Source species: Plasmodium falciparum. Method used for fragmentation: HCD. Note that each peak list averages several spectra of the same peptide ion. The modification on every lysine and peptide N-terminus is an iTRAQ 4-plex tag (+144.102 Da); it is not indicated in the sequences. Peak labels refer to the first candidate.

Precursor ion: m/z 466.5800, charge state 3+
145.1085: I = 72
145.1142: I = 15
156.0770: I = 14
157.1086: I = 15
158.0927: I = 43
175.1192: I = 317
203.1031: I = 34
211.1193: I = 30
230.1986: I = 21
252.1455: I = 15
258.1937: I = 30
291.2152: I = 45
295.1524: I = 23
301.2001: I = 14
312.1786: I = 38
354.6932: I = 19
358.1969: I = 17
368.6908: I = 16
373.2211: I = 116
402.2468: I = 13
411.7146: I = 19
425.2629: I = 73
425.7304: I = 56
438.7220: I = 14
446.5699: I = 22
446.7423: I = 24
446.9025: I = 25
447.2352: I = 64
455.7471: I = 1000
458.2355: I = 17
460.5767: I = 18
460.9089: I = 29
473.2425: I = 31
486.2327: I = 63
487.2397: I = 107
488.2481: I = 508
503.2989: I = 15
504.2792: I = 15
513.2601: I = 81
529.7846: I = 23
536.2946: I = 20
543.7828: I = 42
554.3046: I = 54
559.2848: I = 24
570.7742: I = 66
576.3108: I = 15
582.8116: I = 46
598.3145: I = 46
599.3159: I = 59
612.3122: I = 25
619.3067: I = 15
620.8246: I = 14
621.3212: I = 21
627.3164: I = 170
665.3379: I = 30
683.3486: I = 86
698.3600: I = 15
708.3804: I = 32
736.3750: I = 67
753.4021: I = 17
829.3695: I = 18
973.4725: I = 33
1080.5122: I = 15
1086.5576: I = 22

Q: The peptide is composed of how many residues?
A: The peptide is 10 residues long.

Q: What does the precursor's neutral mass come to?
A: A neutral mass of 1396.718 Da follows from (m/z − 1.00728) × 3.

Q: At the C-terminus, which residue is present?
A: R, arginine.

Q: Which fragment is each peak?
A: 175.1192 is y1 +R, 312.1786 is y2 +H, 425.2629 is y3 +L, 554.3046 is y4 +E, 683.3486 is y5 +E, 455.7471 is y7^2+ +AR, 513.2601 is y8^2+ +D, 570.7742 is y9^2+ +D, 258.1937 is b1 +I, 373.2211 is b2 +D, 488.2481 is b3 +D, 559.2848 is b4 +A, 358.1969 is b5^2+ +R, 973.4725 is b7 +EE, 487.2397 is b7^2+, 1086.5576 is b8 +L, 543.7828 is b8^2+, 612.3122 is b9^2+ +H, 157.1086 is y1-H2O, 158.0927 is y1-NH3, 295.1524 is y2-NH3, 536.2946 is y4-H2O, 665.3379 is y5-H2O, 411.7146 is y6-NH3^2+, 446.7423 is y7-H2O^2+, 447.2352 is y7-NH3^2+, 698.3600 is b5-NH3, 230.1986 is a1, 460.5767 is precursor-H2O^3+, 460.9089 is precursor-NH3^3+, 486.2327 is internal AREE, 145.1085 is cleaved tag

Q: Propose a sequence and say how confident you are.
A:
1. IDDAREELHR | 99%